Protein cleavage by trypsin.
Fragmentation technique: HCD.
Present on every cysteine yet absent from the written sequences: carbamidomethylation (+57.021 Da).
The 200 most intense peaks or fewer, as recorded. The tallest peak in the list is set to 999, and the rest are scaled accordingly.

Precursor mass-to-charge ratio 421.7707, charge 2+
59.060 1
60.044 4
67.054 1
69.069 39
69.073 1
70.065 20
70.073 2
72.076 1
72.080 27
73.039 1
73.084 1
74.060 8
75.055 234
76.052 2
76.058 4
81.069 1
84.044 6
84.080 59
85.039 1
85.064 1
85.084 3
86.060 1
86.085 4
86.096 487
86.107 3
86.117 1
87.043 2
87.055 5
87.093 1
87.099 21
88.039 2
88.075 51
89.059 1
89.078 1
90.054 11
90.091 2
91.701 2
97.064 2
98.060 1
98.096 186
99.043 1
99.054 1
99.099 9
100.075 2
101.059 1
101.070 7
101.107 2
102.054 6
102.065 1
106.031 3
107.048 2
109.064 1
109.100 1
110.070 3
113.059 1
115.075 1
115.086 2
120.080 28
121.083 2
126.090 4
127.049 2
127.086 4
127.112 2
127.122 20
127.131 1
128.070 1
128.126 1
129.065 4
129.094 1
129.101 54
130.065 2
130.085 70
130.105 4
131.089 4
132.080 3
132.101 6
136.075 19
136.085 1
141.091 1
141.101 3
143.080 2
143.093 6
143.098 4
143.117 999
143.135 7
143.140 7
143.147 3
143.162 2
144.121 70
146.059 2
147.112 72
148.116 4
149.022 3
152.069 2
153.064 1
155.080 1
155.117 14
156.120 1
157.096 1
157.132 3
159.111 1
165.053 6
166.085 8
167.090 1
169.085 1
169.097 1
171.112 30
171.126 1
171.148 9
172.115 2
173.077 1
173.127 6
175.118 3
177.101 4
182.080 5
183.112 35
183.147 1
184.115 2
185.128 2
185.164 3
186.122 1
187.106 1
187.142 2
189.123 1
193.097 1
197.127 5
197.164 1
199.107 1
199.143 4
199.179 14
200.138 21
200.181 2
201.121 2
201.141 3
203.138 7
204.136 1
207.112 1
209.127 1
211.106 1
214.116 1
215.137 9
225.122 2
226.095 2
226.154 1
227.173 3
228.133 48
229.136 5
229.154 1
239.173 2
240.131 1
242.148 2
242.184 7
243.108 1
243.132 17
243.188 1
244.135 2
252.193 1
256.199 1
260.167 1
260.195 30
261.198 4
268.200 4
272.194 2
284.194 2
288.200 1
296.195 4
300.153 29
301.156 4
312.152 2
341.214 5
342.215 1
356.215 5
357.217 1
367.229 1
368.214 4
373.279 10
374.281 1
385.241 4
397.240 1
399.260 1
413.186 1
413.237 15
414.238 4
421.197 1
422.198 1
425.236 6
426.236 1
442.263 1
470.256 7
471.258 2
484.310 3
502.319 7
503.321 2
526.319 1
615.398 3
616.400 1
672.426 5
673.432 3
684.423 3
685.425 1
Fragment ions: nothing assigned
Proposed peptide: no confident match